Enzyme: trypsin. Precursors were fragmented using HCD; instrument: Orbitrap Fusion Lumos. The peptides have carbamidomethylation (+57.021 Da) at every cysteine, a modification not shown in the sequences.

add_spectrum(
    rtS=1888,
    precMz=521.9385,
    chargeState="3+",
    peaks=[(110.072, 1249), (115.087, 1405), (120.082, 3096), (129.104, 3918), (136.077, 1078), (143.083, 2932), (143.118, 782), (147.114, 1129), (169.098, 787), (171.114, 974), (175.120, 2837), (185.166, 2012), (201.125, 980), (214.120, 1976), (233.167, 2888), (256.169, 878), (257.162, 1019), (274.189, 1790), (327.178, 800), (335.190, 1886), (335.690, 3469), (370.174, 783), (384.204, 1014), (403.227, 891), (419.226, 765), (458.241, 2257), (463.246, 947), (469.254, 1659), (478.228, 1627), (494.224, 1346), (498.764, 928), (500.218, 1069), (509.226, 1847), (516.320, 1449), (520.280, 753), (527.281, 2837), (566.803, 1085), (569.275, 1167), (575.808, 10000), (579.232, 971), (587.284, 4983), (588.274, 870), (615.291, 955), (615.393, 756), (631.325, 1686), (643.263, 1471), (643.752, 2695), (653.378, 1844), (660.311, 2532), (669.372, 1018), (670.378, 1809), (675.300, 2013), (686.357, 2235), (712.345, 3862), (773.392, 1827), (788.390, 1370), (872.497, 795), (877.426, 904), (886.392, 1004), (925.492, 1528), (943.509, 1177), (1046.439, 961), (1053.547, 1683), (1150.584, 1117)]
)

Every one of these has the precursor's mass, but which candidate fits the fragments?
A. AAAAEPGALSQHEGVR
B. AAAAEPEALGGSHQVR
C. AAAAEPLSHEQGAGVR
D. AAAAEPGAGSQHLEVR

Candidate D: AAAAEPGAGSQHLEVR.

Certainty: 0.99
Assigned peaks: y1 175.120; y2 274.189; y3 403.227; y4 516.320; y5 653.378; y8 925.492; y8 2+ 463.246; y9 2+ 498.764; y10 1053.547; y10 2+ 527.281; y11 1150.584; y11 2+ 575.808; b2 143.083; b3 214.120; y2-NH3 257.162; y11-H2O 2+ 566.803; y12-H2O 2+ 631.325; a2 115.087; internal-PGAGS 370.174; immonium H 110.072